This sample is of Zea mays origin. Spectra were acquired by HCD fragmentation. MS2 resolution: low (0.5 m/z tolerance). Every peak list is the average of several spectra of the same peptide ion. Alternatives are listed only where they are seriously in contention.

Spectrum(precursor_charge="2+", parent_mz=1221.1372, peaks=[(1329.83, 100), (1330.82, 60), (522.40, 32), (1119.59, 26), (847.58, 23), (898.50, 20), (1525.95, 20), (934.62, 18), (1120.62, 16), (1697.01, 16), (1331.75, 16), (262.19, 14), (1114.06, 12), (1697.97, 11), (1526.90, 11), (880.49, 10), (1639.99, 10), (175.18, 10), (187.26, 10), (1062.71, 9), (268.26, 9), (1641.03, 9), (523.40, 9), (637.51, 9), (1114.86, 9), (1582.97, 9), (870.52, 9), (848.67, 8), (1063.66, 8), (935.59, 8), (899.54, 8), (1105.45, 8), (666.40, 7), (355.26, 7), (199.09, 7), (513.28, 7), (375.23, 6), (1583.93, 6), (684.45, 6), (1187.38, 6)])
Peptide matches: {"TIPTSSSAGGGPVPLGGASPLDFISR": 0.99}
Formula: C107H173N29O36
Share of listed intensity explained: 83%
Backbone bonds with an ion: 15 of 25
Order not shown by the fragments: T1-I2, P3-A8, P12-V13, P14-L15, G17-A18, P20-L21
Peaks accounted for: 175.18: y1 | 187.26: a2 | 262.19: y2 | 375.23: y3 | 522.40: y4 | 523.40: y4+i | 637.51: y5 | 847.58: y7 | 848.67: y7+i | 898.50: b11-18 | 899.54: b11-18+i | 934.62: y8 | 935.59: y8+i | 1062.71: y10 | 1105.45: y24-18(2+) | 1114.06: y24(2+) | 1119.59: y11 | 1120.62: y11+i | 1329.83: y13 | 1330.82: y13+i | 1525.95: y15 | 1526.90: y15+i | 1582.97: y16 | 1583.93: y16+i | 1639.99: y17 | 1641.03: y17+i | 1697.01: y18 | 1697.97: y18+i